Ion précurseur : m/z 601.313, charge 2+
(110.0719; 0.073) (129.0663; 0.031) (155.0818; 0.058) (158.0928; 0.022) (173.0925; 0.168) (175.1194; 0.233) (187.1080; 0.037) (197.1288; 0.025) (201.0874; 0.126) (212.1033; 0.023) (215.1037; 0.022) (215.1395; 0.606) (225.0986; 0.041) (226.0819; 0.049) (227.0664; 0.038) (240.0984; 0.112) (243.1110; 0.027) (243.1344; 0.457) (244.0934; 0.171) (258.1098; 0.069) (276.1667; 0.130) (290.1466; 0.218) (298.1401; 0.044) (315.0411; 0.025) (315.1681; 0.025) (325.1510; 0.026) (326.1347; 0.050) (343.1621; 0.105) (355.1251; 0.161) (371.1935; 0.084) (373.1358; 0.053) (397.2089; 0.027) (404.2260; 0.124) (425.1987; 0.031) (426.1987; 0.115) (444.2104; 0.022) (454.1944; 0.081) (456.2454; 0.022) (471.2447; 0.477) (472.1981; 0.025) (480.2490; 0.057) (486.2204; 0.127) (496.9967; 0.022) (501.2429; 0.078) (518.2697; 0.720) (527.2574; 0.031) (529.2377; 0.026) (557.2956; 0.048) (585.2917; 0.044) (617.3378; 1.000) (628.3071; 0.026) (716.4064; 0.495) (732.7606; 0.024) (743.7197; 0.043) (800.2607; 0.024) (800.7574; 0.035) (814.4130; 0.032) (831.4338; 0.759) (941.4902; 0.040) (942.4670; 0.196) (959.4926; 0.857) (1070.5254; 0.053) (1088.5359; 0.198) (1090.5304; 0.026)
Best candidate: IEQDVVNQTR (0.99)
PTMs: none | Molecular formula: C49H84N16O19 | Theoretical neutral mass: 1200.6099 Da
What each peak is: y1-NH3 158.0928, y1 175.1194, DV-CO internal 187.1080, DV internal 215.1037, a2 215.1395, EQ-H2O internal 240.0984, NQ internal 243.1110, b2 243.1344, QD internal 244.0934, EQ internal 258.1098, y2 276.1667, QDV internal 343.1621, EQD-H2O internal 355.1251, b3 371.1935, EQD internal 373.1358, y3 404.2260, y8-H2O²⁺ 471.2447, y8²⁺ 480.2490, b4 486.2204, y4-NH3 501.2429, y4 518.2697, a5 557.2956, b5 585.2917, y5 617.3378, y6 716.4064, y7-NH3 814.4130, y7 831.4338, y8-H2O 941.4902, y8-NH3 942.4670, y8 959.4926, y9-H2O 1070.5254, y9 1088.5359

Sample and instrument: Species of origin: Homo sapiens. Fragmented by HCD.